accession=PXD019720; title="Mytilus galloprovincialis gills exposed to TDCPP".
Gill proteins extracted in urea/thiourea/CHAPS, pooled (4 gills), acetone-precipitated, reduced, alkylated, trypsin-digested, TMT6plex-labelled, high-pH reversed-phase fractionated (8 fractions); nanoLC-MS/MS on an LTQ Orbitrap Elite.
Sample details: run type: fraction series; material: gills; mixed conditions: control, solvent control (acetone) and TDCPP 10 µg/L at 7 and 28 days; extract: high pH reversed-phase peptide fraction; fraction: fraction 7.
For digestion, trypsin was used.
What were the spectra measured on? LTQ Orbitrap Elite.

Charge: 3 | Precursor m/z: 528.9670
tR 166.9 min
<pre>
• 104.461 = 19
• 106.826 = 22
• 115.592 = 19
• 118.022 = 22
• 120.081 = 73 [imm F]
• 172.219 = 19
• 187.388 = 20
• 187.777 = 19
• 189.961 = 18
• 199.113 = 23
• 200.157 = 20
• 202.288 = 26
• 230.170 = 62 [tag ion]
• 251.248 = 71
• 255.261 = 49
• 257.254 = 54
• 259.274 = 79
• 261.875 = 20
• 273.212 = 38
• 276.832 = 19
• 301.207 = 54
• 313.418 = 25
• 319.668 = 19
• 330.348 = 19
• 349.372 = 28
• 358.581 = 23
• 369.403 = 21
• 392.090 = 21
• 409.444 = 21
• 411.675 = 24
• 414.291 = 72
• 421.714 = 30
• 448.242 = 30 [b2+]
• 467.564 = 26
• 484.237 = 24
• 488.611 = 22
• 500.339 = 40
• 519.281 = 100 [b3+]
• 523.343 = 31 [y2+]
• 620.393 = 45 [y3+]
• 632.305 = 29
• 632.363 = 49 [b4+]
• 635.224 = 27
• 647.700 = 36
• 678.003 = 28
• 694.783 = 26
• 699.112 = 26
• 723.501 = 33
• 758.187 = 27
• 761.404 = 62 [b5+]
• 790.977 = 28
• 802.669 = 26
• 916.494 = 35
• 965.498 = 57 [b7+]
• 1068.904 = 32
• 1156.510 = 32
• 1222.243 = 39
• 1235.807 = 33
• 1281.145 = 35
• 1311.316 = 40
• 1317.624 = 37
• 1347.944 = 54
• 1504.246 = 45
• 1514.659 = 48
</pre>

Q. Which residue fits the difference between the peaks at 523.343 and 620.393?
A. The gap comes to 97.050. The residue that fits is proline (P), residue mass 97.053.

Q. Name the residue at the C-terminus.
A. Lysine, i.e. K.

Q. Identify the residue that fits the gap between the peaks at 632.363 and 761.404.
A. Observed difference: 129.041. Matching residue: glutamate (E). Residue mass: 129.043.

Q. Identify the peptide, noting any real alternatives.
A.
#1 [TMT6plex]-SMALEFGPFK[TMT6plex]: 0.99

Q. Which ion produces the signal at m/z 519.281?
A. m/z 519.281 represents b3+, namely the first 3 residues (SMA), charge 1+.

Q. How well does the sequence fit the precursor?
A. Theory gives m/z 528.9669; the error is then +0.3 ppm.

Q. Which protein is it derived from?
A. Uncharacterized protein (MGAL_10B068697, A0A8B6FFK3), residues 280 to 289 (not unique: other genes encoding it, 2).

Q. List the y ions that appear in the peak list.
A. y2 and y3.